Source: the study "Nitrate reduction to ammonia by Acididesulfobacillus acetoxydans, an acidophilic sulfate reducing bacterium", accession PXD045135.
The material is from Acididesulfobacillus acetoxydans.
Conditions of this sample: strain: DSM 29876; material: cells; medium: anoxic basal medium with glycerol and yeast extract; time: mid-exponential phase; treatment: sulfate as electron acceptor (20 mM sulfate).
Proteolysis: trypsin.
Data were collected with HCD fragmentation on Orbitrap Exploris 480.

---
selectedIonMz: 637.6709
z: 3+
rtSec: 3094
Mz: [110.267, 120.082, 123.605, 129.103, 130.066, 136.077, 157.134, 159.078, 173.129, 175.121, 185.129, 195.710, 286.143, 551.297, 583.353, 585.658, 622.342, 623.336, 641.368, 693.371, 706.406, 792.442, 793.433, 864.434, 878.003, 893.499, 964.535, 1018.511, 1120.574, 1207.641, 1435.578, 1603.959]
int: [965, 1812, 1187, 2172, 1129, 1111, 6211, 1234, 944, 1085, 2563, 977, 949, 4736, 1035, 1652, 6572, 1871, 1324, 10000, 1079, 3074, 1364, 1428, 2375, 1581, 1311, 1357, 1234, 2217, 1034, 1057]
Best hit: ALFDEKGWATVAAFQTR (firm, 99%)
Modified residues: none | Elemental formula: C88H131N23O25 | Calculated mass: 1909.9686 Da | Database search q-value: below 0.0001 | Neutral mass: 1909.991 Da
Fragment ions: 120.08: imm F; 157.13: a2; 175.12: y1; 185.13: b2; 551.30: y4; 622.34: y5; 693.37: y6; 792.44: y7; 893.50: y8; 964.54: y9; 1018.51: b9; 1207.64: y11